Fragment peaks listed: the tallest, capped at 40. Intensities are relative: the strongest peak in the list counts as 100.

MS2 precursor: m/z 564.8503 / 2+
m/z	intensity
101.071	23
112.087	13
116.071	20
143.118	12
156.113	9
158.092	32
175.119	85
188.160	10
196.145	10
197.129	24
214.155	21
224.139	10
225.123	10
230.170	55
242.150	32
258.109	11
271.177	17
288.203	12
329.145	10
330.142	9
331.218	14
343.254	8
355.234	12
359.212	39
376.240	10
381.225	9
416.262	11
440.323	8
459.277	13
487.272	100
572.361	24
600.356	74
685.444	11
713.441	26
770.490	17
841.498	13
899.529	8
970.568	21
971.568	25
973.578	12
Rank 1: (+229.16)-EQLLQLR 99%
Mass error: -0.4 ppm | Cleavages seen: 6 of 6 | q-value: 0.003 | From protein: Eukaryotic translation initiation factor 4G1, isoform B (eIF4G1, A8DZ29) | Location: 877-883 | Protein's organism: Drosophila melanogaster | Observed mass: 1127.686 Da
Ion assignments:
* 101.071 = imm(Q)
* 112.087 = imm(R-NH3)
* 158.092 = y1-NH3
* 175.119 = y1
* 214.155 = internal-QL-CO
* 230.170 = cleaved tag
* 242.150 = internal-QL
* 271.177 = y2-NH3
* 288.203 = y2
* 331.218 = a1
* 355.234 = internal-QLL
* 359.212 = b1
* 416.262 = y3
* 459.277 = a2
* 487.272 = b2
* 572.361 = a3
* 600.356 = b3
* 685.444 = a4
* 713.441 = b4
* 770.490 = y6
* 841.498 = b5

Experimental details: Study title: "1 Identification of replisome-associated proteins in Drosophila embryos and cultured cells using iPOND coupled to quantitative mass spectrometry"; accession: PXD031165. Source species: Drosophila melanogaster. iPOND (isolation of proteins on nascent DNA) coupled to TMT quantitative proteomics was used to identify replication fork-associated proteins in post-MZT Drosophila embryos and cultured S2 cells. EdU pulse-labelled samples were compared with thymidine chase controls across biological replicates multiplexed in one TMT experiment per system. Sample conditions: material: whole embryos; time: 3-5 h after egg laying (post-MZT); extract: iPOND streptavidin pull-down of EdU-labelled nascent chromatin; multiplexed conditions: EdU pulse and thymidine chase replicates. The sample was digested using trypsin. Fragmented by HCD.